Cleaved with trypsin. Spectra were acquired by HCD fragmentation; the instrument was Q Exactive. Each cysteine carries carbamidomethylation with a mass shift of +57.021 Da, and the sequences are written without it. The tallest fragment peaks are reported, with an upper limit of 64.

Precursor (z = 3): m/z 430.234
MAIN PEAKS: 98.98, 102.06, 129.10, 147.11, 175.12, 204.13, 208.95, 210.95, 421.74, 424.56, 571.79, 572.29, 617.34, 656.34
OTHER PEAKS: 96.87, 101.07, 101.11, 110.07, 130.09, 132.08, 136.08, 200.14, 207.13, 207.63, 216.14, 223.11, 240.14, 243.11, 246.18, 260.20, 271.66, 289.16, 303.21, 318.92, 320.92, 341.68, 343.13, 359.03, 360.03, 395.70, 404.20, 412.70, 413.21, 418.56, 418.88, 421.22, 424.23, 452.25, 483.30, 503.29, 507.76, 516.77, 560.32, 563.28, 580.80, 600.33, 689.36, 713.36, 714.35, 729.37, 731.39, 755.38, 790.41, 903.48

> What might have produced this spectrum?
KQELTEEQKR
Est. probability: 99%

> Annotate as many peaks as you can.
{"101.07": "imm(Q)", "101.11": "a1", "102.06": "imm(E)", "175.12": "y1", "207.63": "y3-NH3 2+", "216.14": "y3 2+", "240.14": "b2-NH3", "271.66": "y4-H2O 2+", "303.21": "y2", "395.70": "y6 2+", "424.23": "prec-H2O 3+", "424.56": "prec-NH3 3+", "452.25": "y7 2+", "507.76": "y8-H2O 2+", "516.77": "y8 2+", "560.32": "y4", "571.79": "y9-H2O 2+", "572.29": "y9-NH3 2+", "580.80": "y9 2+", "600.33": "b5", "689.36": "y5", "729.37": "b6", "790.41": "y6", "903.48": "y7"}

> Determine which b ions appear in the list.
b5 and b6.

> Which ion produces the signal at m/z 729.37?
mz=729.37; ion=b6; description=the first 6 residues (KQELTE), charge 1+

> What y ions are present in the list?
y1, y2, y3, y4, y5, y6, y7, y8 and y9.